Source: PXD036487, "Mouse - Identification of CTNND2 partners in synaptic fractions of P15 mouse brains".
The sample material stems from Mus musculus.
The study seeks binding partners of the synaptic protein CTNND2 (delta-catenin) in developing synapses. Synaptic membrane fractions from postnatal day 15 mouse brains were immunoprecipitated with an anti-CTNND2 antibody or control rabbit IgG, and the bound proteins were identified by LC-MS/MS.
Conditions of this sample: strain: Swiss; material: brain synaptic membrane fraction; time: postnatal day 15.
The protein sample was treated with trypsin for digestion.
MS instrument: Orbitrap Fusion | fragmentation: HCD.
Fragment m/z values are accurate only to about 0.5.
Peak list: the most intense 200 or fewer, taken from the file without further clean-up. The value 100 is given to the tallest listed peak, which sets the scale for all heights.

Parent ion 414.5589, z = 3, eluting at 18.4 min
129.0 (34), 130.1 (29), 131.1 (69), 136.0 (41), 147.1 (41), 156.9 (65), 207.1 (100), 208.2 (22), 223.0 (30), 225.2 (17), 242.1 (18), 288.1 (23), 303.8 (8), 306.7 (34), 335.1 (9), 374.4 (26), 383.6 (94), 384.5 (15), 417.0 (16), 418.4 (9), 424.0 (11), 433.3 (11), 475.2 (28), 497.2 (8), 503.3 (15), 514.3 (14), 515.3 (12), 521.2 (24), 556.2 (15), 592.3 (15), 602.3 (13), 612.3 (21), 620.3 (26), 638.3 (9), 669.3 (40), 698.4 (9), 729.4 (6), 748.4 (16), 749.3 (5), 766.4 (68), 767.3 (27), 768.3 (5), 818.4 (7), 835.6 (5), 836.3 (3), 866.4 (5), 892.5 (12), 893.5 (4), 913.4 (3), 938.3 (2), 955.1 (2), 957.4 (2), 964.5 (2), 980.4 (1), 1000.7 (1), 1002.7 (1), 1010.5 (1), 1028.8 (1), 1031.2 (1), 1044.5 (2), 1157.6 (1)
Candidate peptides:
1. LQSFPGHTGAVK | high, 99%
Calculated monoisotopic mass: 1240.6564 Da; Precursor error: -1.2 ppm; Share of listed intensity explained: 35%; Protein match: WD repeat-containing protein 81 (Wdr81, Q5ND34); Location: 1634-1645; Taxon: Mus musculus; Stretches of unproven order: L1-Q2, T8-V11
Matched peaks:
129.0	y1-H2O
147.1	y1
242.1	b2
306.7	y6++
335.1	y7++
383.6	y8++
475.2	y5
612.3	y6
669.3	y7
748.4	y8-H2O
766.4	y8
913.4	y9